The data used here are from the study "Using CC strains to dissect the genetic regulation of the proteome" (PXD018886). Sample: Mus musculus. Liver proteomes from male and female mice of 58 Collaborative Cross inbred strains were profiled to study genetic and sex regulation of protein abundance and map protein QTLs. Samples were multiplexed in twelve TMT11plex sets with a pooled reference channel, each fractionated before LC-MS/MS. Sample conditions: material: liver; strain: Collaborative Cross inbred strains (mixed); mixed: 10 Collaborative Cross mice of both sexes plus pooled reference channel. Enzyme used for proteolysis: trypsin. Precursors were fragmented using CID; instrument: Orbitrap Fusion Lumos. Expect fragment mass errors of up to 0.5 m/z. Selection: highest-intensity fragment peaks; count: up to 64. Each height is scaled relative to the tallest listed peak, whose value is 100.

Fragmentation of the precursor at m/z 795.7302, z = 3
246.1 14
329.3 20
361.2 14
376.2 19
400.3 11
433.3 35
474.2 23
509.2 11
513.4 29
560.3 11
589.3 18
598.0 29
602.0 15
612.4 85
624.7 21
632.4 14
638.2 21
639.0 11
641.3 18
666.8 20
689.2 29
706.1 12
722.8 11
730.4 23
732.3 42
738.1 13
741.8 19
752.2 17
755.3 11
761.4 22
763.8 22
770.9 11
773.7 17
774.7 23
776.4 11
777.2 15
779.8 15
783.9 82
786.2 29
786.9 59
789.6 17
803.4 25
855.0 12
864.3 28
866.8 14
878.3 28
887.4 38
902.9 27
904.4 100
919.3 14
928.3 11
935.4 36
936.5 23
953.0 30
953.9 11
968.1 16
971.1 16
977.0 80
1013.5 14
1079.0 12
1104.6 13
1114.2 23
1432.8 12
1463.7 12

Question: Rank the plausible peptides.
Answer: (tmt)-VALVC(triox)TGSEGSSITNSQLDAR - 90%

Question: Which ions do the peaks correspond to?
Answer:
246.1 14 y2
329.3 20 b1
361.2 14 y3
376.2 19 n/a
400.3 11 b2
433.3 35 n/a
474.2 23 y4
509.2 11 y9^2+
513.4 29 b3
560.3 11 n/a
589.3 18 n/a
598.0 29 b10^2+
602.0 15 y5
612.4 85 b4
624.7 21 y12^2+
632.4 14 b11-H2O^2+
638.2 21 n/a
639.0 11 n/a
641.3 18 b11^2+
666.8 20 n/a
689.2 29 y6
706.1 12 n/a
722.8 11 n/a
730.4 23 n/a
732.3 42 n/a
738.1 13 n/a
741.8 19 b13^2+
752.2 17 n/a
755.3 11 n/a
761.4 22 y15^2+
763.8 22 n/a
770.9 11 n/a
773.7 17 n/a
774.7 23 n/a
776.4 11 n/a
777.2 15 n/a
779.8 15 n/a
783.9 82 n/a
786.2 29 n/a
786.9 59 n/a
789.6 17 n/a
803.4 25 y7
855.0 12 n/a
864.3 28 b6
866.8 14 n/a
878.3 28 n/a
887.4 38 y17^2+
902.9 27 n/a
904.4 100 y8
919.3 14 n/a
928.3 11 n/a
935.4 36 n/a
936.5 23 n/a
953.0 30 n/a
953.9 11 n/a
968.1 16 n/a
971.1 16 n/a
977.0 80 n/a
1013.5 14 b18^2+
1079.0 12 n/a
1104.6 13 y10
1114.2 23 n/a
1432.8 12 n/a
1463.7 12 b13-H2O

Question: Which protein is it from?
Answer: Long-chain fatty acid transport protein 5 (Slc27a5, Q4LDG0), residues 130 to 150.

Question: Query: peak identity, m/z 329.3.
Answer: The annotation at m/z 329.3 is b1, which stands for the first residue (V), charge 1+.

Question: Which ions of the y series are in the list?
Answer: y2, y3, y4, y5, y6, y7, y8, y9, y10, y12, y15 and y17.